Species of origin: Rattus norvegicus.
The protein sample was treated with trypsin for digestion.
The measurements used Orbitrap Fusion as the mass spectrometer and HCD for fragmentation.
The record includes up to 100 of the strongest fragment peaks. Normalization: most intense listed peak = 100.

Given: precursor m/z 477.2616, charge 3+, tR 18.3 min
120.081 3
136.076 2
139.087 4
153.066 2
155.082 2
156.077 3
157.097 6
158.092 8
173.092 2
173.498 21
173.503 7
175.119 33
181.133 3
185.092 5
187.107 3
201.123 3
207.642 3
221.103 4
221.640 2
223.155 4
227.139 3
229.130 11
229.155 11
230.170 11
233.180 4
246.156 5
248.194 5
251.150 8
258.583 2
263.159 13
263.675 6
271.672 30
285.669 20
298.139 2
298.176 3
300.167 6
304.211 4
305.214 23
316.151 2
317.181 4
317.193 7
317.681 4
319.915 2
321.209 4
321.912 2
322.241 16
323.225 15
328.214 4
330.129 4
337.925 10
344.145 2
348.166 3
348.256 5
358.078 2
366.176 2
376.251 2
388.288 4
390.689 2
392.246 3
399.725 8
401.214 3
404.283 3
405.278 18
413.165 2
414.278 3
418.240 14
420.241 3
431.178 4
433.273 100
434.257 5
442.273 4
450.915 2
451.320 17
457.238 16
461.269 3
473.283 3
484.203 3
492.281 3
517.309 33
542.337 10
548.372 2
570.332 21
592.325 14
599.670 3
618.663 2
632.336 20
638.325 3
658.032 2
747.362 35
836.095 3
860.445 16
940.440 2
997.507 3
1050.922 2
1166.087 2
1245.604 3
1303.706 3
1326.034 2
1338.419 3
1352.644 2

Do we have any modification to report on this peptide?
Yes; a TMTpro tag on the N-terminus.

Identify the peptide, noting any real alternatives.
- [TMTpro]-QHLDDVTAAR	confident

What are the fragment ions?
155.082 (int. TA-H2O); 158.092 (y1-NH3); 173.092 (int. TA); 175.119 (y1); 201.123 (int. VT); 223.155 (int. HL-CO); 229.130 (y2-NH3); 246.156 (y2); 251.150 (int. HL); 285.669 (b2 2+); 298.139 (int. DVT-H2O); 300.167 (y3-NH3); 305.214 (cleaved tag); 316.151 (int. DVT); 317.193 (y3); 330.129 (int. DDV); 344.145 (int. LDD); 366.176 (int. HLD); 399.725 (b4 2+); 401.214 (y4-NH3); 405.278 (a1); 418.240 (y4); 431.178 (int. DDVT); 433.273 (b1); 457.238 (b5 2+); 517.309 (y5); 542.337 (a2); 570.332 (b2); 632.336 (y6); 747.362 (y7); 860.445 (y8); 997.507 (y9)

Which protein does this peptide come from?
DNA-directed RNA polymerase II subunit GRINL1A (Polr2m, Q91XQ4), residues 279 to 288 (shared; other genes: 4).

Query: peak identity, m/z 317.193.
The ion y3 accounts for m/z 317.193: the last 3 residues (AAR), charge 1+.

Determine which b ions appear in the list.
b1, b2, b4 and b5.